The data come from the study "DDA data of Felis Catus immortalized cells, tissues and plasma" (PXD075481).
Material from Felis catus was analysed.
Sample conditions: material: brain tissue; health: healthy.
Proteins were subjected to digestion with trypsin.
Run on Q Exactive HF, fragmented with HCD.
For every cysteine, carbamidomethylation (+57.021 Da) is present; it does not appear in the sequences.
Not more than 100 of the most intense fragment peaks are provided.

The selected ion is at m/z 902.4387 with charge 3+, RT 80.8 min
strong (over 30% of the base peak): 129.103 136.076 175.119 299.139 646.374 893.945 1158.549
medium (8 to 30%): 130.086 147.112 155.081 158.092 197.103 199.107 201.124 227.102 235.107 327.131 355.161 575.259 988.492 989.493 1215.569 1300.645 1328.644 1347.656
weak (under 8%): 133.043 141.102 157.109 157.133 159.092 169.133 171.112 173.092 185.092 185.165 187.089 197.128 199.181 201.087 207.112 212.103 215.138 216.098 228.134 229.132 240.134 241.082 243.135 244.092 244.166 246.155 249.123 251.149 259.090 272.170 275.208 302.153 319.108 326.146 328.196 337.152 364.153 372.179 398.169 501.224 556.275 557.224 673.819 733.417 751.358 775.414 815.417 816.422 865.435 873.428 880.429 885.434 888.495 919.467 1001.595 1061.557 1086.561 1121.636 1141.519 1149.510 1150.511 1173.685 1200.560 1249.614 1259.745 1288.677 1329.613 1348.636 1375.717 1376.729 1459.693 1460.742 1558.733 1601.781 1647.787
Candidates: {"YYAEMCASPEQSDTALLEEELKK": 0.90}
Formula: C116H181N27O43S2
Precursor error: +25.7 ppm
Bond coverage: 12 of 22
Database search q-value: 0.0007
Protein match: Phosphoglucomutase 2 like 1 (PGM2L1, A0ABI7YCV8)
Species: Felis catus
Measured neutral mass: 2704.294 Da
Order not shown by the fragments: E4-S8, P9-Q11, T14-A15, E19-L21
Peak labels:
136.08 imm Y
646.37 y5
129.10 y1-H2O
299.14 a2
327.13 b2
147.11 y1
355.16 internal PEQ
130.09 y1-NH3
1001.60 y8
398.17 b3
888.50 y7
1173.69 y10
275.21 y2
133.04 imm C(cam)
865.44 y15++
1376.73 y12 isotope
1375.72 y12
1288.68 y11
775.41 y6